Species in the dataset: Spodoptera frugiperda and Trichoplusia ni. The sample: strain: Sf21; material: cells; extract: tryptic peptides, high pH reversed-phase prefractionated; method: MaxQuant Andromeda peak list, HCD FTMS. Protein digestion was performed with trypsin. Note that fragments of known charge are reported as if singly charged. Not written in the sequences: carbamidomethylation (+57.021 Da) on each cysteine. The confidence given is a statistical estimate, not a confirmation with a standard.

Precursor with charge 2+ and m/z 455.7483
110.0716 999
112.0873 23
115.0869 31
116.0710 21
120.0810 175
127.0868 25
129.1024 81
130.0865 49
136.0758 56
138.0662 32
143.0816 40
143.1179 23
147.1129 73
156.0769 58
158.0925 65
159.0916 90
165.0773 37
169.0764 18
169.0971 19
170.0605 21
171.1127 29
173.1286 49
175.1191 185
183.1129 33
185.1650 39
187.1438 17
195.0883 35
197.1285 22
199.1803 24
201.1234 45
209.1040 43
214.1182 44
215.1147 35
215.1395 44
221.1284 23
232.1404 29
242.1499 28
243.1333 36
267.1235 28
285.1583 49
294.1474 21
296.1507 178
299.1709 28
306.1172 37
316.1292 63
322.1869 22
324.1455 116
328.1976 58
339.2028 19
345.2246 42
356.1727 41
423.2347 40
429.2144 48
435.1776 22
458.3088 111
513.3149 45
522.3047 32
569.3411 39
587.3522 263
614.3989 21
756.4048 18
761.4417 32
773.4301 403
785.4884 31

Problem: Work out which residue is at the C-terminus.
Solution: That is arginine (R).

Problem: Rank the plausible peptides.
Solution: HWELLGR
Est. probability: 0.99

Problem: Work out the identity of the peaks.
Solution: imm. H 110.0716; imm. R-NH3 112.0873; int LG-CO 143.1179; y1-NH3 158.0925; imm. W 159.0916; int LG 171.1127; y1 175.1191; y2-NH3 215.1147; int EL-CO 215.1395; y2 232.1404; int EL 243.1333; a2 296.1507; int WE 316.1292; b2 324.1455; y3-NH3 328.1976; y3 345.2246; int WEL 429.2144; b3-H2O 435.1776; y4 458.3088; y5-H2O 569.3411; y5 587.3522; y6-NH3 756.4048; y6 773.4301

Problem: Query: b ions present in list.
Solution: b2.

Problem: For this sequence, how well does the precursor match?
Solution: We calculate m/z 455.7483, so the error is 0.0 ppm.

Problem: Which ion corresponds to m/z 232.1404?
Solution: You are looking at y2 at m/z 232.1404, which corresponds to the last 2 residues (GR), charge 1+.

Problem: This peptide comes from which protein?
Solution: omega-amidase (LOC118274306, A0A9R0DC94, Spodoptera frugiperda), residues 223 to 229.